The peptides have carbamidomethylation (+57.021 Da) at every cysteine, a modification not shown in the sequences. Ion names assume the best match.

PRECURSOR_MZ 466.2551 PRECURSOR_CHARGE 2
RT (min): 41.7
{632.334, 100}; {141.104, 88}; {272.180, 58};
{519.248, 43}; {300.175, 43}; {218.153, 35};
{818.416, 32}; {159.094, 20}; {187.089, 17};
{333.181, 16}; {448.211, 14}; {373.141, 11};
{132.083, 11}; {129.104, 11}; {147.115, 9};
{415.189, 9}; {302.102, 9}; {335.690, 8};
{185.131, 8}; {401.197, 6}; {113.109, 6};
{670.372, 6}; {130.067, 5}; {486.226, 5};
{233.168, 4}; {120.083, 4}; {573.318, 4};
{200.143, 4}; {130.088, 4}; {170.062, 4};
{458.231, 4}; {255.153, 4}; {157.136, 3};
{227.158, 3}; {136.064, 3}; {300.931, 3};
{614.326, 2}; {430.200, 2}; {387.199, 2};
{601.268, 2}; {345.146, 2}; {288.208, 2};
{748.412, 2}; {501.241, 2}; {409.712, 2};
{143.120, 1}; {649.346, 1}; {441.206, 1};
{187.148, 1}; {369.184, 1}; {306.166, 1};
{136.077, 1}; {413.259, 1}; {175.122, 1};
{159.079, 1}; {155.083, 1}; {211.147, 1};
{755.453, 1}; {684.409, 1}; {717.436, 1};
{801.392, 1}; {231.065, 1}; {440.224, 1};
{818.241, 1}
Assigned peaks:
147.115 → y1
218.153 → y2
333.181 → y3
448.211 → y4
519.248 → y5
632.334 → y6
818.416 → y7
409.712 → y7(2+)
300.175 → b2
413.259 → b3
129.104 → y1-H2O
130.088 → y1-NH3
200.143 → y2-H2O
430.200 → y4-H2O
501.241 → y5-H2O
614.326 → y6-H2O
801.392 → y7-NH3
401.197 → y7-NH3(2+)
272.180 → a2
157.136 → internal IA-CO
185.131 → internal IA
231.065 → internal DD
302.102 → internal ADD
373.141 → internal ADDA
415.189 → internal IADD
159.094 → imm. W
Top hit: IWIADDAK - 99%
Modifications: none | Molecular formula: C43H66N10O13 | Bond coverage: 7 of 7 | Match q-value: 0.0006 | Protein: Ribose-5-phosphate isomerase A (rpiA, A0A1D2L1I5) | Residues: 116-123 | Organism: Brochothrix thermosphacta | Observed mass: 930.496 Da | Residues the ladder does not order: none

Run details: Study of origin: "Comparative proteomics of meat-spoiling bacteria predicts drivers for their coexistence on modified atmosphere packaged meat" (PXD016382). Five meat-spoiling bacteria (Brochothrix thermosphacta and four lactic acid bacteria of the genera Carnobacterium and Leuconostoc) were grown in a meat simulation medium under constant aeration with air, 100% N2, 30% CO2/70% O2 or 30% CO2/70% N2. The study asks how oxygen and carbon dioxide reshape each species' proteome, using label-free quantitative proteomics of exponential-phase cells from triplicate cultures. Sample details: material: bacterial cells; medium: meat simulation medium; time: exponential growth phase. The sample was digested using trypsin. Spectra were acquired by HCD fragmentation; the instrument was Q Exactive HF-X.